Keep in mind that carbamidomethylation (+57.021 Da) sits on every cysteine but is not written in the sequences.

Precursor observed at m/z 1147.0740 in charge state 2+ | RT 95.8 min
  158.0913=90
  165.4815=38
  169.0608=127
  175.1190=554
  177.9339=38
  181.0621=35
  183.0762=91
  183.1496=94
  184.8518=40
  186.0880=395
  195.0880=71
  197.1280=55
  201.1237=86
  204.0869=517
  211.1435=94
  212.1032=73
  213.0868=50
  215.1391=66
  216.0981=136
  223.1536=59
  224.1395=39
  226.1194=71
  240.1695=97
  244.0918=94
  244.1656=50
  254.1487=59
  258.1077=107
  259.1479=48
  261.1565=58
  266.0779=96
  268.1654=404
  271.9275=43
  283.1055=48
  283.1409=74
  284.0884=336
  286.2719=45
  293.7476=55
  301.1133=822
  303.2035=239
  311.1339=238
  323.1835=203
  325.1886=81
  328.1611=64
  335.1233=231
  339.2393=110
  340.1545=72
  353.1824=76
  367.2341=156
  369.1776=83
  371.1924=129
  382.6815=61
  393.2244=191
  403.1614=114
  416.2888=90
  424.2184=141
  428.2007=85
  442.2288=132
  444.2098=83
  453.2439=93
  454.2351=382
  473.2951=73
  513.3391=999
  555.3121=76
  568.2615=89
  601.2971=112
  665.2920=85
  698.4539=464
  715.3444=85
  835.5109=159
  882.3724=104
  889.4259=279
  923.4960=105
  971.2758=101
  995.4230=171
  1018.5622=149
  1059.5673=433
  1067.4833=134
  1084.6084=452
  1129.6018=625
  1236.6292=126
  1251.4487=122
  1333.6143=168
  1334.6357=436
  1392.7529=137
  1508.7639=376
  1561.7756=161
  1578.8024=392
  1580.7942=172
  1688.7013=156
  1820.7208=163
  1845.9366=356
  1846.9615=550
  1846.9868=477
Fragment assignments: a2 (158.0913), b2-NH3 (169.0608), b2 (186.0880), int(PGI) (268.1654), b3-H2O (283.1055), b3-NH3 (284.0884), b3 (301.1133), y3 (303.2035), int(HGK) (323.1835), int(KPL) (339.2393), int(PLGV) (367.2341), y4 (416.2888), y5 (513.3391), y7 (698.4539), b7 (715.3444), y8 (835.5109), y17++ (923.4960), y12 (1392.7529), y14-NH3 (1561.7756), y14 (1578.8024), y17 (1845.9366)
First choice: GQDFPGIADQENWHGKPLGVK
Est. probability: 99%
Mods: none | Elemental formula: C103H153N29O31 | Monoisotopic mass: 2292.1287 Da | Precursor mass error: +2.1 ppm | Share of listed intensity explained: 35% | Bond coverage: 10 of 20 | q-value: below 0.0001

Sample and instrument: The sample was obtained from Schistosoma mansoni. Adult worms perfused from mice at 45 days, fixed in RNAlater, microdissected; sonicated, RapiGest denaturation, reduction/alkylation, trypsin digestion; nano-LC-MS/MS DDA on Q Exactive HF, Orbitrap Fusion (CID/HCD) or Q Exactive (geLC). The sample: material: male head; time: adult, 45 days after mouse infection; sex: male. The protease here was trypsin.